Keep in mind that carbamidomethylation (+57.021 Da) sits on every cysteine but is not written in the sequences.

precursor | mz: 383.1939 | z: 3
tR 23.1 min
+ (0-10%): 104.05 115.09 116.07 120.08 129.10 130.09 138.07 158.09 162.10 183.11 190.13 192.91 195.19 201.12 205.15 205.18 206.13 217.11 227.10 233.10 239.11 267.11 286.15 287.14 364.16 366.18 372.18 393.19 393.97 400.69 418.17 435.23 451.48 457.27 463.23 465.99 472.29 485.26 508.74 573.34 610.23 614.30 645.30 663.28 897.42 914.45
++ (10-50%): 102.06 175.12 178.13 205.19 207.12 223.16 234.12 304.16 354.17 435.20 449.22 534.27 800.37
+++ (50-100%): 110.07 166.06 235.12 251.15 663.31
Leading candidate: LHPHEVMQ(deam)R (99%)
Calculated monoisotopic mass: 1146.5604 Da
Intensity explained: 74%
Bonds covered: 7 of 8
From protein: E3 ubiquitin-protein ligase Arkadia (RNF111, Q6ZNA4)
Residues: 745-753
Protein's organism: Homo sapiens
Residues the ladder does not order: L1-H2
Identified fragments: 175.12 (y1 +R); 304.16 (y2 +Q(deam)); 435.20 (y3 +M); 534.27 (y4 +V); 663.31 (y5 +E); 800.37 (y6 +H); 400.69 (y6++); 897.42 (y7 +P); 449.22 (y7++); 251.15 (b2 +LH); 485.26 (b4 +PH); 614.30 (b5 +E); 158.09 (y1-NH3); 286.15 (y2-H2O); 287.14 (y2-NH3); 418.17 (y3-NH3); 645.30 (y5-H2O); 508.74 (y8-H2O++); 223.16 (a2); 457.27 (a4); 207.12 (HP-CO internal); 235.12 (HP internal); 239.11 (HE-CO internal); 267.11 (HE internal); 364.16 (PHE internal); 366.18 (HEV internal); 372.18 (HPH internal); 463.23 (PHEV internal); 102.06 (imm(E)); 104.05 (imm(M)); 110.07 (imm(H))

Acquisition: The sample was sourced from Homo sapiens. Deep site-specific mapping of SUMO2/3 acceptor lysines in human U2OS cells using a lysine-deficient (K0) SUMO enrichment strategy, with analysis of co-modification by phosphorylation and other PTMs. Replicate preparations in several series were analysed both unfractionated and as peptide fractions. The sample: strain: U2OS; material: cells; method: Q Exactive HF; fraction: F1. The protease used was trypsin. The fragments were produced by HCD.